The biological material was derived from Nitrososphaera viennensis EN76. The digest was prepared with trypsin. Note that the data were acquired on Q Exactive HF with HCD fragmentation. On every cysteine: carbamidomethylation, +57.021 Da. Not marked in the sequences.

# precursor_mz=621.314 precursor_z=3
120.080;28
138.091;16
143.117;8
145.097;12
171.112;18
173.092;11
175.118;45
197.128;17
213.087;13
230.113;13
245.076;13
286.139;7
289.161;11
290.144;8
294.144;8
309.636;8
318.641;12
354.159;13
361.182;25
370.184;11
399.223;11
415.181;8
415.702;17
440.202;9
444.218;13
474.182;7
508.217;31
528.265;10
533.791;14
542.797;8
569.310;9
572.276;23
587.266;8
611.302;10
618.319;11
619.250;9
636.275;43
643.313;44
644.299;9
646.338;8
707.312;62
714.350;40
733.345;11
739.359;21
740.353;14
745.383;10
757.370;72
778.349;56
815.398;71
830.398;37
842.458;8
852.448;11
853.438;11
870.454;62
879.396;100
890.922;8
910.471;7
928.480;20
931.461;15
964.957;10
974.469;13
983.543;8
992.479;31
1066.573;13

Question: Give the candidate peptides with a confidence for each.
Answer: LGLDETQILTAAQM[Oxidation]ADR, probability 99%

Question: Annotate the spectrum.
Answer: 175.118 [y1], 290.144 [y2], 361.182 [y3], 508.217 [y4], 636.275 [y5], 318.641 [y5++], 707.312 [y6], 354.159 [y6++], 778.349 [y7], 879.396 [y8], 440.202 [y8++], 992.479 [y9], 171.112 [b2], 399.223 [b4], 528.265 [b5], 757.370 [b7], 870.454 [b8], 983.543 [b9], 444.218 [y4-CH4SO], 572.276 [y5-CH4SO], 619.250 [y5-NH3], 309.636 [y5-H2O++], 643.313 [y6-CH4SO], 714.350 [y7-CH4SO], 815.398 [y8-CH4SO], 928.480 [y9-CH4SO], 974.469 [y9-H2O], 611.302 [b6-H2O], 739.359 [b7-H2O], 852.448 [b8-H2O], 1066.573 [b10-H2O], 143.117 [a2], 842.458 [a8], 931.461 [p++], 145.097 [int. TA-CO], 173.092 [int. TA], 230.113 [int. TQ], 245.076 [int. DE], 286.139 [int. GLD], 415.181 [int. GLDE], 474.182 [int. DETQ]

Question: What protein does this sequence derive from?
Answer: Luciferase-like monooxygenase family protein (NVIE_015060, A0A060HKE5), residues 16 to 32.

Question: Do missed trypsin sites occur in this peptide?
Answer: It has none.